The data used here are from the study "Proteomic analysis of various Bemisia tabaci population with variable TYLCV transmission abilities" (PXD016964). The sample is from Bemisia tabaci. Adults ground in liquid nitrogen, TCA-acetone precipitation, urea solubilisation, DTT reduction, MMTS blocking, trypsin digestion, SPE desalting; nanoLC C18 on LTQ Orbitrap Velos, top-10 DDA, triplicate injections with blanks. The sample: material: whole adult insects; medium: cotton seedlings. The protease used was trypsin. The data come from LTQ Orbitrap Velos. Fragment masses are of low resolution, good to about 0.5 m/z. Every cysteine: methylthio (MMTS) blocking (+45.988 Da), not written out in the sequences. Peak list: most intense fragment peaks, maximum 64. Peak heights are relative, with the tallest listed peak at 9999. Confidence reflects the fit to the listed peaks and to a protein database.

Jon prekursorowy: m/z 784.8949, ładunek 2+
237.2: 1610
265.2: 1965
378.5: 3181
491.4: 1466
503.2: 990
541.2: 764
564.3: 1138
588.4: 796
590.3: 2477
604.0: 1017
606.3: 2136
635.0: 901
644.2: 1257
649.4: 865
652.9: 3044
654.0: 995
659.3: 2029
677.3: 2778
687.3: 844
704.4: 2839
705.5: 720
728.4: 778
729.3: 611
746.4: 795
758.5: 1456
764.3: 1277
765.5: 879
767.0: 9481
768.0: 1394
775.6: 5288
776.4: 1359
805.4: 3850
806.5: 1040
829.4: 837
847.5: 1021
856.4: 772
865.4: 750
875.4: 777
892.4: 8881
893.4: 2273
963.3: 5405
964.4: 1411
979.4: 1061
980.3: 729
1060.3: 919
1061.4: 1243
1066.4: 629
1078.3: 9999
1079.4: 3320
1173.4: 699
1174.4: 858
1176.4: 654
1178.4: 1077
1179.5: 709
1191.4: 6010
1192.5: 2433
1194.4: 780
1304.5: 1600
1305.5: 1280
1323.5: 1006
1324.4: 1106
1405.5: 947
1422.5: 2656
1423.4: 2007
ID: TYIIDASTNSQEVK
Confidence in the match: 0.99
Not ruled out: none close
Modifications: none; Molecular formula: C67H109N17O26; Calculated monoisotopic mass: 1567.7730 Da; Intensity explained: 75%; Cleavages seen: 12 of 13; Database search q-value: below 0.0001
Fragment assignments:
a2+	237.2
b2+	265.2
b4+	491.4
y4+	503.2
b5-H2O+	588.4
y5+	590.3
b5+	606.3
a6+	649.4
y12++	652.9
b6-H2O+	659.3
b6+	677.3
y6-NH3+	687.3
y6+	704.4
y6+ isotope	705.5
b7-H2O+	746.4
b7+	764.3
parent-H2O++	775.6
y7+	805.4
y7+ isotope	806.5
b8-H2O+	847.5
b8+	865.4
y8-NH3+	875.4
y8+	892.4
y8+ isotope	893.4
y9+	963.3
y9+ isotope	964.4
b9+	979.4
b9+ isotope	980.3
y10-NH3+	1061.4
b10+	1066.4
y10+	1078.3
y10+ isotope	1079.4
y11-H2O+	1173.4
y11-NH3+	1174.4
b11-H2O+	1176.4
y11+	1191.4
y11+ isotope	1192.5
b11+	1194.4
y12+	1304.5
b12+	1323.5
b13-NH3+	1405.5
b13+	1422.5
b13+ isotope	1423.4